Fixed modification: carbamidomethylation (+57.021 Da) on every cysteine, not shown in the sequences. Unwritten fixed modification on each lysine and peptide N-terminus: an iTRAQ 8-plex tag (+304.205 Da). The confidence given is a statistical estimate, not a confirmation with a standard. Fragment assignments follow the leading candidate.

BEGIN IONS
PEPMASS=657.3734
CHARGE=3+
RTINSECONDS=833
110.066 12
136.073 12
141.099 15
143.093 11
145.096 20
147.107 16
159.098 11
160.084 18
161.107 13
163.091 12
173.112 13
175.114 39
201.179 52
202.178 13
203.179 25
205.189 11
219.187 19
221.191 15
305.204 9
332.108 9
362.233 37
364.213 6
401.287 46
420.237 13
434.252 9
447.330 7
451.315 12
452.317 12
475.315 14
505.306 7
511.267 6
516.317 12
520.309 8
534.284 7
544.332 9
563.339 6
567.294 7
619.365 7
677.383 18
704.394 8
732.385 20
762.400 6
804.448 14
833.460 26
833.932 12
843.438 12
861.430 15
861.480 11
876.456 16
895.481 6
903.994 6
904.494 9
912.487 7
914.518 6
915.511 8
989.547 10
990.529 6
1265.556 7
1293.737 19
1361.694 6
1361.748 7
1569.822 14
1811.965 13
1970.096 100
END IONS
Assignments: {"y_3": 401.287, "y_4": 516.317, "y_6": 732.385, "y_7": 861.430, "y_8": 1293.737, "b_1": 362.233, "b_2": 475.315, "b_4": 677.383, "b_9": 1569.822, "b_3-H2O": 544.332, "a_2": 447.330, "prec": 1970.096, "internal SED": 332.108}
Possible sequences: {"GLSDKESEDLIR": 0.50, "GISDKESEDLIR": 0.50}
I/L variants: identical fragment masses.
Precursor neutral mass: 1969.098 Da

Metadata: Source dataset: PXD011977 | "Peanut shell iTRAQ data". Sample origin: Arachis hypogaea. Recorded for this sample: run type: fraction series; material: shell; extract: high-pH reversed-phase peptide fraction; itraq channels: mixed treatment conditions. Protease used: trypsin. The instrument in this experiment was TripleTOF 5600.